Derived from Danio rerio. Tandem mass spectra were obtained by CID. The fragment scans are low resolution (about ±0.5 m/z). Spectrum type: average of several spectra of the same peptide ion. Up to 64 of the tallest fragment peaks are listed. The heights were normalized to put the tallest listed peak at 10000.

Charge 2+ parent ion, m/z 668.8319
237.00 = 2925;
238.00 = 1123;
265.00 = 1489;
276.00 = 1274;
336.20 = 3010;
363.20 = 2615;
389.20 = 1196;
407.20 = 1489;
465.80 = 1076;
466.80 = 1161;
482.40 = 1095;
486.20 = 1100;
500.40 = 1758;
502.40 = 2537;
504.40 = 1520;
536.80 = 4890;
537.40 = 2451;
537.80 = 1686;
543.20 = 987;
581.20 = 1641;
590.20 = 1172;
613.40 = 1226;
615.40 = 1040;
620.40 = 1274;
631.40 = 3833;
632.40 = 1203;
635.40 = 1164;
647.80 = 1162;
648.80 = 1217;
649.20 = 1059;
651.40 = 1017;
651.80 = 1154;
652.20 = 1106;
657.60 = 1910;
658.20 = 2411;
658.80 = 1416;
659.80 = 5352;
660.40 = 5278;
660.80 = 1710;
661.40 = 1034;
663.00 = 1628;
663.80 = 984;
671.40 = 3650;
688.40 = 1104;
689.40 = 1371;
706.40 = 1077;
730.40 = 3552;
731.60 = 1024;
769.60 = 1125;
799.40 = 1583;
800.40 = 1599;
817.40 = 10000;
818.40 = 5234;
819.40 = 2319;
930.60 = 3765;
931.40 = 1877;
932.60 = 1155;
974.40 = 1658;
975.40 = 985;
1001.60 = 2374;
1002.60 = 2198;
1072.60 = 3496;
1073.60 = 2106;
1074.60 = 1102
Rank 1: TYAALSVMHSEK
ID confidence: firm
Modifications: none
Formula: C58H93N15O19S
Calculated mass: 1335.6493 Da
Share of listed intensity explained: 52%
Order not shown by the fragments: T1-Y2, S10-K12
Peak labels:
237.00 = 2925 = ?;
238.00 = 1123 = ?;
265.00 = 1489 = ?;
276.00 = 1274 = ?;
336.20 = 3010 = b3;
363.20 = 2615 = y3;
389.20 = 1196 = b4-H2O;
407.20 = 1489 = b4;
465.80 = 1076 = y8^2;
466.80 = 1161 = ?;
482.40 = 1095 = ?;
486.20 = 1100 = ?;
500.40 = 1758 = y4;
502.40 = 2537 = b5-H2O;
504.40 = 1520 = ?;
536.80 = 4890 = y10^2;
537.40 = 2451 = ?;
537.80 = 1686 = ?;
543.20 = 987 = ?;
581.20 = 1641 = ?;
590.20 = 1172 = ?;
613.40 = 1226 = ?;
615.40 = 1040 = ?;
620.40 = 1274 = ?;
631.40 = 3833 = y5;
632.40 = 1203 = y5 isotope;
635.40 = 1164 = ?;
647.80 = 1162 = ?;
648.80 = 1217 = ?;
649.20 = 1059 = ?;
651.40 = 1017 = ?;
651.80 = 1154 = ?;
652.20 = 1106 = ?;
657.60 = 1910 = ?;
658.20 = 2411 = ?;
658.80 = 1416 = ?;
659.80 = 5352 = precursor-H2O^2;
660.40 = 5278 = ?;
660.80 = 1710 = ?;
661.40 = 1034 = ?;
663.00 = 1628 = ?;
663.80 = 984 = ?;
671.40 = 3650 = ?;
688.40 = 1104 = b7-H2O;
689.40 = 1371 = ?;
706.40 = 1077 = b7;
730.40 = 3552 = y6;
731.60 = 1024 = y6 isotope;
769.60 = 1125 = ?;
799.40 = 1583 = y7-H2O;
800.40 = 1599 = y7-NH3;
817.40 = 10000 = y7;
818.40 = 5234 = y7 isotope;
819.40 = 2319 = ?;
930.60 = 3765 = y8;
931.40 = 1877 = y8 isotope;
932.60 = 1155 = ?;
974.40 = 1658 = ?;
975.40 = 985 = ?;
1001.60 = 2374 = y9;
1002.60 = 2198 = ?;
1072.60 = 3496 = y10;
1073.60 = 2106 = y10 isotope;
1074.60 = 1102 = ?